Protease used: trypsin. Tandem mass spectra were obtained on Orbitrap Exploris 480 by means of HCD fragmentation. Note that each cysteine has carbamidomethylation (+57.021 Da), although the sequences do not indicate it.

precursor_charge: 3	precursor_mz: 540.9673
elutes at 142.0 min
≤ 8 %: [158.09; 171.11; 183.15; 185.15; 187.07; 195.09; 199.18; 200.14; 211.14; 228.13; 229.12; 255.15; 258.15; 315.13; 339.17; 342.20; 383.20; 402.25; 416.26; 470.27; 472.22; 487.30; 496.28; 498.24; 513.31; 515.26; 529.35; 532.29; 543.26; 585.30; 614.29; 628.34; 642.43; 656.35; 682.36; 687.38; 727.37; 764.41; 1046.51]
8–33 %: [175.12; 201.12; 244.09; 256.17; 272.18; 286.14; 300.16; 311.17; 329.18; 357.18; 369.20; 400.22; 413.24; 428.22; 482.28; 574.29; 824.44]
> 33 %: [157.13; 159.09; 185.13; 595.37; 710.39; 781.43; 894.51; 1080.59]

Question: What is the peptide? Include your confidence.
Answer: LAADGLWLADLLGHR
How sure: high
Not ruled out: -

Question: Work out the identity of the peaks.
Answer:
mz,ion
157.13,a2
781.43,y7
894.51,y8
185.13,b2
159.09,imm W
1080.59,y9
710.39,y6
595.37,y5
175.12,y1
369.20,y3
244.09,internal ADG
482.28,y4
300.16,internal LAD
400.22,a5
286.14,internal DGL
428.22,b5
413.24,internal LADL
201.12,internal DL-CO
256.17,b3
187.07,internal AD
472.22,internal DGLW
727.37,b7
229.12,internal DL
315.13,internal AADG
158.09,y1-NH3
171.11,internal GL
342.20,internal DLL
195.09,internal GH
532.29,y9-NH3(2+)

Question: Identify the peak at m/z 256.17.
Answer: The annotation at m/z 256.17 is b3, which stands for the first 3 residues (LAA), charge 1+.

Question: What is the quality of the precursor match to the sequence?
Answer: Against the calculated m/z of 540.9667, the error is +1.0 ppm.

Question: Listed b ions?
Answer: b2, b3, b5 and b7.

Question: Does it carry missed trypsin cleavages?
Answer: Count: 0.